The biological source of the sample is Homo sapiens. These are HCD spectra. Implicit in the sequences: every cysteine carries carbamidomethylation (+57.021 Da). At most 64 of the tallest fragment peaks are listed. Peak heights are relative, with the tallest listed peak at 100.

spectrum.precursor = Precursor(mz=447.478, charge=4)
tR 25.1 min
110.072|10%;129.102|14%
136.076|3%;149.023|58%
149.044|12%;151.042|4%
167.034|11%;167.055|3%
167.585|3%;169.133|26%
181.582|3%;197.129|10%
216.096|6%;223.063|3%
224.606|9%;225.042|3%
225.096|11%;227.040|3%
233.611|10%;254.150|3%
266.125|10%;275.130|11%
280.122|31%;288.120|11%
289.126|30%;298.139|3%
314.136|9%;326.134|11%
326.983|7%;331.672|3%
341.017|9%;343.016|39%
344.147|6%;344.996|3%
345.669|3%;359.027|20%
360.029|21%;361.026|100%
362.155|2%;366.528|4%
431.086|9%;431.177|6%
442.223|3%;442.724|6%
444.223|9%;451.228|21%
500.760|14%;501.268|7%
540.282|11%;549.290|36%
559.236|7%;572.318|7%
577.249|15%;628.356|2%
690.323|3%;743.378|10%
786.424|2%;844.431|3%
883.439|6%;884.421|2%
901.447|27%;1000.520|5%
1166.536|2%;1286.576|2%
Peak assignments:
| m/z | ion |
|---|---|
| 288.120 | y3+ |
| 444.223 | y4+ |
| 572.318 | y5+ |
| 743.378 | y7+ |
| 844.431 | y8+ |
| 901.447 | y9+ |
| 451.228 | y9++ |
| 1000.520 | y10+ |
| 500.760 | y10++ |
| 549.290 | y11++ |
| 366.528 | y11+++ |
| 225.096 | b2+ |
| 362.155 | b3+ |
| 181.582 | b3++ |
| 577.249 | b5+ |
| 289.126 | b5++ |
| 690.323 | b6+ |
| 345.669 | b6++ |
| 883.439 | y9-H2O+ |
| 884.421 | y9-NH3+ |
| 442.223 | y9-H2O++ |
| 540.282 | y11-H2O++ |
| 344.147 | b3-H2O+ |
| 431.177 | b4-H2O+ |
| 216.096 | b4-H2O++ |
| 559.236 | b5-H2O+ |
| 280.122 | b5-H2O++ |
| 169.133 | int PV-CO |
| 197.129 | int PV |
| 254.150 | int PVG |
| 110.072 | immonium H |
Potential peptides: {"HSHSQLPVGTGNKRPGD": "99%"}
Explained intensity: 45%
Backbone bonds with an ion: 11 of 16
From protein: Cyclin-T1 (CCNT1, O60563)